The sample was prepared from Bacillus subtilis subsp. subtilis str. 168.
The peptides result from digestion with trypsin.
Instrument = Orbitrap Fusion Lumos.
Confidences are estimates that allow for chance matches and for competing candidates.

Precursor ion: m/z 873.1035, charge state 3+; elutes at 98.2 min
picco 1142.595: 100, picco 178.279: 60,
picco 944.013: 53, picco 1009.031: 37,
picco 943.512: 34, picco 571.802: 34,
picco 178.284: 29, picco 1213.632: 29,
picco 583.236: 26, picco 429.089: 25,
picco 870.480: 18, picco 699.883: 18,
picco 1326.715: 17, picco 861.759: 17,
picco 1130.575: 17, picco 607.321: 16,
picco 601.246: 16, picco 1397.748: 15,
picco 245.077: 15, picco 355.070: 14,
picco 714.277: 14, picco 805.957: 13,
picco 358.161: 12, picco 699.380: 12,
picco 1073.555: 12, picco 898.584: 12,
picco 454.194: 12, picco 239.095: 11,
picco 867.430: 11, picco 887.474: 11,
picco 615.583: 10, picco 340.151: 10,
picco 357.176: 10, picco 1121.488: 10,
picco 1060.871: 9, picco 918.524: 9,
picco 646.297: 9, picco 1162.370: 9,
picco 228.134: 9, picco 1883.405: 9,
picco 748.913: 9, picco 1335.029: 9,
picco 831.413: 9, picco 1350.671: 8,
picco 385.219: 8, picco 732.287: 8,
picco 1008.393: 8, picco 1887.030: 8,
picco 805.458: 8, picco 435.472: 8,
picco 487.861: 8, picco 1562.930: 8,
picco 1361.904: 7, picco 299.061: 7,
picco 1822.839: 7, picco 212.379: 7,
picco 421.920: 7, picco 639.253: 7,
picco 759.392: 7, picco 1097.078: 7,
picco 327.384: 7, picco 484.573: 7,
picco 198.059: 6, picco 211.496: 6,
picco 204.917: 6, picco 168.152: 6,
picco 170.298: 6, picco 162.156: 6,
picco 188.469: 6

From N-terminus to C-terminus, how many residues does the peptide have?
23 residues long.

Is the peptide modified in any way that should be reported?
Negative.

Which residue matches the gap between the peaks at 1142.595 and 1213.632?
The peaks are 71.037 apart, matching alanine (A) with residue mass 71.037.

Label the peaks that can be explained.
- 385.219: y(3)
- 887.474: y(7)
- 1142.595: y(10)
- 571.802: y(10)^2
- 1213.632: y(11)
- 607.321: y(11)^2
- 1326.715: y(12)
- 1397.748: y(13)
- 699.380: y(13)^2
- 748.913: y(14)^2
- 805.458: y(15)^2
- 943.512: y(17)^2
- 1009.031: y(18)^2
- 1073.555: y(19)^2
- 1130.575: y(20)^2
- 245.077: b(2)
- 358.161: b(3)
- 601.246: b(5)
- 732.287: b(6)
- 1008.393: b(8)
- 1121.488: b(9)
- 340.151: b(3)-18
- 454.194: b(4)-18
- 583.236: b(5)-18
- 714.277: b(6)-18
- 867.430: precursor-17^3
- 228.134: int. LN
- 357.176: int. LNE
- 699.883: y(13)^2 13C
- 805.957: y(15)^2 13C
- 944.013: y(17)^2 13C

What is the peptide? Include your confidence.
* EDLNEMFELVALAPSAFNLQHTK, probability 99%

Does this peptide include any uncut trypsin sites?
Count: 0.

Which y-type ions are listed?
y3, y7, y10, y11, y12, y13, y14, y15, y17, y18, y19 and y20.